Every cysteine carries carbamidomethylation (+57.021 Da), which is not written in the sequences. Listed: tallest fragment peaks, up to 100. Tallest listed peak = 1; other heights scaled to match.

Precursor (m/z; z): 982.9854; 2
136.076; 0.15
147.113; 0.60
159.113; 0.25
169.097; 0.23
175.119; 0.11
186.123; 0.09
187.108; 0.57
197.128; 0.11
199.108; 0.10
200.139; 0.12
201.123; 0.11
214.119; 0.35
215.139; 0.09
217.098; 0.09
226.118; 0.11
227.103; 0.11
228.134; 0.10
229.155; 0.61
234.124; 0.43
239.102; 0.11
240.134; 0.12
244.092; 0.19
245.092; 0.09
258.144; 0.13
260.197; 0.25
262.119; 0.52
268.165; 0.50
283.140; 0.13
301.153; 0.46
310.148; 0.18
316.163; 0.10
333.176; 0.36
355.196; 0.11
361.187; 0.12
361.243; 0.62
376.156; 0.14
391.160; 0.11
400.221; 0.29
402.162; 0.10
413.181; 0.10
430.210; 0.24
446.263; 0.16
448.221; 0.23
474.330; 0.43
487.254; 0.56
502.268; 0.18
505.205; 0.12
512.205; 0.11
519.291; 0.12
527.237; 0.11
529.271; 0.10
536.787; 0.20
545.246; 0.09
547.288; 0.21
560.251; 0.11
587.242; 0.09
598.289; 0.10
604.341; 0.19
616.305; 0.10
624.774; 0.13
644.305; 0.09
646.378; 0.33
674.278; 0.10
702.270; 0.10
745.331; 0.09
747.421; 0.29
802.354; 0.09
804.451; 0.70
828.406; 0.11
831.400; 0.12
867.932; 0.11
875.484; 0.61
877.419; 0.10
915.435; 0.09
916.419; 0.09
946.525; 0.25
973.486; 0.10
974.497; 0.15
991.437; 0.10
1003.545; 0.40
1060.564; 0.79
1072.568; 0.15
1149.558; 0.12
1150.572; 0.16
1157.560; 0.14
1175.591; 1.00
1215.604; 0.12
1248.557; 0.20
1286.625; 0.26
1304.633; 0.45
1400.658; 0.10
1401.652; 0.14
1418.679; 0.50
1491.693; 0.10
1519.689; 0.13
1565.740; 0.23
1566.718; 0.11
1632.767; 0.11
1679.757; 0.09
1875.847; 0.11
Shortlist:
1) VSVNFNENGGAAGTGDITLK isolated at M+1: 0.90
Modified residues: none
Calculated monoisotopic mass: 1962.9647 Da
Share of listed intensity explained: 44%
Order not fixed by the main ion series: V1-S2, V3-N4, N6-N8, G15-D16
Peak annotations: 147.113 [y1], 260.197 [y2], 361.243 [y3], 474.330 [y4], 646.378 [y6], 747.421 [y7], 804.451 [y8], 875.484 [y9], 946.525 [y10], 1003.545 [y11], 1060.564 [y12], 187.108 [b2], 400.221 [b4], 547.288 [b5], 1286.625 [y14-NH3], 1400.658 [y15-NH3], 831.400 [y17-NH3++], 169.097 [b2-H2O], 268.165 [b3-H2O], 529.271 [b5-H2O], 644.305 [b6-NH3], 159.113 [a2], 519.291 [a5], 973.486 [p-H2O++], 283.140 [internal-SVN-H2O], 301.153 [internal-SVN], 361.187 [internal-VNF], 391.160 [internal-FNE], 448.221 [internal-SVNF], 505.205 [internal-NFNE], 1401.652 [y15-NH3 M+1]

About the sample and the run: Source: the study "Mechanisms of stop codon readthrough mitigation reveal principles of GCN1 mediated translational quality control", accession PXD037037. The study's record names Caenorhabditis elegans and Homo sapiens. The protease used was trypsin. Setup: Q Exactive HF, HCD.